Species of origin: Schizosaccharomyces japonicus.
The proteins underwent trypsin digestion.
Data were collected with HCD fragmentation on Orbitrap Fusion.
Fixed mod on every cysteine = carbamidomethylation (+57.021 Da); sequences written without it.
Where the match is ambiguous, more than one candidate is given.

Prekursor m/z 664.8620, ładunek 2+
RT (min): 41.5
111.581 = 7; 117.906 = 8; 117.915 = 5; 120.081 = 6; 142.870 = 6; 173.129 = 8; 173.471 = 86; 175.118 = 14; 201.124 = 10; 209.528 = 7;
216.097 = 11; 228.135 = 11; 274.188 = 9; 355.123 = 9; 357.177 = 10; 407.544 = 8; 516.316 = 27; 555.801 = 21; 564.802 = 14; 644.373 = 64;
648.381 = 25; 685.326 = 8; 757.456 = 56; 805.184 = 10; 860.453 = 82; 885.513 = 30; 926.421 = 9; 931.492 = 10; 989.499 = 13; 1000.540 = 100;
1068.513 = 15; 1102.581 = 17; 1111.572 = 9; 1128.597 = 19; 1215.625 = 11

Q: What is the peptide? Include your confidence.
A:
#1 LSQDQLQELVR	secure

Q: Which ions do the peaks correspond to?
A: 173.129 is a2+ | 175.118 is y1+ | 201.124 is b2+ | 216.097 is internal SQ | 274.188 is y2+ | 357.177 is internal DQL | 516.316 is y4+ | 555.801 is y9-H2O++ | 564.802 is y9++ | 644.373 is y5+ | 757.456 is y6+ | 885.513 is y7+ | 1000.540 is y8+ | 1111.572 is y9-NH3+ | 1128.597 is y9+ | 1215.625 is y10+
Probable second peptide in the scan: AGVLEPEGMVSIK, 2+, precursor 665.36. Ions: 228.135 is b3+ | 860.453 is y8+ | 989.499 is y9+ | 1102.581 is y10+